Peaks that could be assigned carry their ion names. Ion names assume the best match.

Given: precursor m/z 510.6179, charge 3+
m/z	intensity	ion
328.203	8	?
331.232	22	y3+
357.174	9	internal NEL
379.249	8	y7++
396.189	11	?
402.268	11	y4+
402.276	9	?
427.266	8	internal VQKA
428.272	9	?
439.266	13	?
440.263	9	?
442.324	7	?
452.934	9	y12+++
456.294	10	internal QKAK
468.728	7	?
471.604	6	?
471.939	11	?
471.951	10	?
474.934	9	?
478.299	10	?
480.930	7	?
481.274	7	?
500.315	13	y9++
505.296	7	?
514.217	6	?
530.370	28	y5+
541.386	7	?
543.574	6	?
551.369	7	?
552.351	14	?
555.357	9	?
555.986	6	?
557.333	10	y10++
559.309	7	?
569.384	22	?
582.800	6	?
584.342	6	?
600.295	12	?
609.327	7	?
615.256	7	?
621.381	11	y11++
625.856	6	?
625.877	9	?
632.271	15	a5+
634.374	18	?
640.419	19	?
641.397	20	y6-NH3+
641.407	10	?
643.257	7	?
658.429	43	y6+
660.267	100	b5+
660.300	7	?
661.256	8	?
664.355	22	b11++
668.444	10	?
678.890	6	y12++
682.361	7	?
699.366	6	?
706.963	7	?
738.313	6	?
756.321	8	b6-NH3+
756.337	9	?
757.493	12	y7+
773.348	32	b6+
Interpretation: (ac)-MDKNELVQKAKLA
Probability correct: 0.99
Close rivals: none
Modifications: acetylation on the N-terminus; Error: +2.3 ppm; Bonds covered: 11 of 12; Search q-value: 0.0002; Neutral mass: 1528.832 Da

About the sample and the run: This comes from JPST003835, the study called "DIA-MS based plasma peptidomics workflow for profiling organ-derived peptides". Species: Mus musculus. The sample: material: cerebellum; extract: endogenous peptide extract. Measurement was carried out with no protease digestion. Acquired on timsTOF HT.